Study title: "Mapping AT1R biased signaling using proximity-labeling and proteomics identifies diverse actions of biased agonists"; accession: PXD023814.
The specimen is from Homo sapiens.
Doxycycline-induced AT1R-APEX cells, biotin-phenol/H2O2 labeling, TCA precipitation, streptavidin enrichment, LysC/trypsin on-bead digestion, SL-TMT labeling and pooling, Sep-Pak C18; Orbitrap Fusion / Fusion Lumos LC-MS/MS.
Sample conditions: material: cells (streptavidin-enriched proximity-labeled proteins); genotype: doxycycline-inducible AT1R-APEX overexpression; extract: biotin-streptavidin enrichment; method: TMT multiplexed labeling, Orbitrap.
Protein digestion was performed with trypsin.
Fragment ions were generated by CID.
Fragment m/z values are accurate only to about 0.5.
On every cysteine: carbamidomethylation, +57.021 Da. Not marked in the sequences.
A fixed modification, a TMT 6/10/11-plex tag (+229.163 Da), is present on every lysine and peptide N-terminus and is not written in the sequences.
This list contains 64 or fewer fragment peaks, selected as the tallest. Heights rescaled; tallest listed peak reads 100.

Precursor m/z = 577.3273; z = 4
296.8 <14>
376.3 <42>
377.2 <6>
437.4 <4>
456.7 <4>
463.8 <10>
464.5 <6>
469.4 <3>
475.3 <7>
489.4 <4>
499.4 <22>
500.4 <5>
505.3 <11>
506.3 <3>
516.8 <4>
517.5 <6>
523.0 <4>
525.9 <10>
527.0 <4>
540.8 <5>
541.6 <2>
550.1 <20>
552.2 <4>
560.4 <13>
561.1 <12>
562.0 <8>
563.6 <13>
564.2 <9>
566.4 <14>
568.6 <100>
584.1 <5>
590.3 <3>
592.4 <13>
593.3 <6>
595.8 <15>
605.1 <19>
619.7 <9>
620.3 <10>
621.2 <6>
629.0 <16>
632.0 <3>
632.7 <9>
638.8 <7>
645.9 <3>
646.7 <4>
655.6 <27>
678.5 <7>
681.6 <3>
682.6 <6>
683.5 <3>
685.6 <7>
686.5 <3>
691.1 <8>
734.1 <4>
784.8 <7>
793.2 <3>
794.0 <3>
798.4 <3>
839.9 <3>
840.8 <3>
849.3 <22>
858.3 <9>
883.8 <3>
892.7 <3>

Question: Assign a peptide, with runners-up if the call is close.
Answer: ILLLDEATSALDTESEK
Match confidence: 0.99

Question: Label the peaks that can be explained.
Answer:
m/z 296.8: y3²⁺
m/z 376.3: y1
m/z 377.2: y1+i
m/z 505.3: y2
m/z 506.3: y2+i
m/z 525.9: y7²⁺
m/z 550.1: b8²⁺
m/z 592.4: y3
m/z 605.1: y9²⁺
m/z 629.0: b10²⁺
m/z 655.6: y10²⁺
m/z 682.6: b4
m/z 683.5: b4+i
m/z 858.3: b14²⁺

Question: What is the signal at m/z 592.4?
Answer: At m/z 592.4 the ion is y3, which denotes the last 3 residues (SEK), charge 1+.